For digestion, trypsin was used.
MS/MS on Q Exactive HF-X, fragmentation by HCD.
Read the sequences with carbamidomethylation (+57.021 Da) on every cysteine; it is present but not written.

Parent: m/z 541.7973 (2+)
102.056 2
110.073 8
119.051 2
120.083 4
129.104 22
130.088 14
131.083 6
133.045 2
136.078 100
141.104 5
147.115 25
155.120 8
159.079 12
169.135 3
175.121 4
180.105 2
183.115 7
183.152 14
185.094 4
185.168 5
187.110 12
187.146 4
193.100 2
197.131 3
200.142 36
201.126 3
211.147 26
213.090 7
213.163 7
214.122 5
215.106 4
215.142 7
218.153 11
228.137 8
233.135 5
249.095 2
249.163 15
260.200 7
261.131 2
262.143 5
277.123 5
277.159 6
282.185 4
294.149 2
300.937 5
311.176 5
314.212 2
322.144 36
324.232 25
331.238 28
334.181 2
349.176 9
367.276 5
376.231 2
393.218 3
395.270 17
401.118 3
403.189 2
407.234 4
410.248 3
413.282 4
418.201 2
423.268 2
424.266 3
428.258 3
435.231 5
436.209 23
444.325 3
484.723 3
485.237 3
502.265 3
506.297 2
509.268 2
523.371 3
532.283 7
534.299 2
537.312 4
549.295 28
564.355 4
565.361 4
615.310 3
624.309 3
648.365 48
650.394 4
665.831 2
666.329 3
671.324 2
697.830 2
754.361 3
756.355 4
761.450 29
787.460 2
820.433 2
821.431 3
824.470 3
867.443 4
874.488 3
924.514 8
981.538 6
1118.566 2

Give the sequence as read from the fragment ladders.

The neutral mass is 1081.580 Da for the 2+ precursor at m/z 541.7973.

y series | from C-terminus | start H2O + H+ (19.018):
y1 147.115: +128.097 = K
y2 262.143: +115.028 = D
y3 349.176: +87.033 = S
y4 436.209: +87.033 = S
y5 549.295: +113.086 = L/I
y6 648.365: +99.070 = V
y7 761.450: +113.085 = L/I
y8 924.514: +163.064 = Y
y9 981.538: +57.024 = G
From: last y ion; to: whole peptide (MH+); difference: 101.05 = T

Reading the b ions from the N-terminus, with a proton (1.007) as the start:
b2 159.079: +158.072 = a gap (could be A + S, or G + T, in either order)
b3 322.144: +163.065 = Y
b4 435.231: +113.087 = L/I
b5 534.299: +99.068 = V

The matched peptide is TGYIVISSDK, calculated mass 1081.566 Da. Caveat: nothing in these steps tells L from I.

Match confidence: 99%
Annotation:
mz,ion
129.104,y1-H2O
130.088,y1-NH3
131.083,a2
136.078,imm(Y)
147.115,y1
159.079,b2
183.115,internal IS-H2O
185.168,internal IV-CO
201.126,internal IS
213.163,internal IV
249.163,internal YI-CO
262.143,y2
277.159,internal YI
294.149,a3
322.144,b3
334.181,internal GYI
349.176,y3
376.231,internal YIV
403.189,internal ISSD
407.234,a4
413.282,internal IVIS
418.201,y4-H2O
435.231,b4
436.209,y4
534.299,b5
549.295,y5
648.365,y6
761.450,y7
924.514,y8
981.538,y9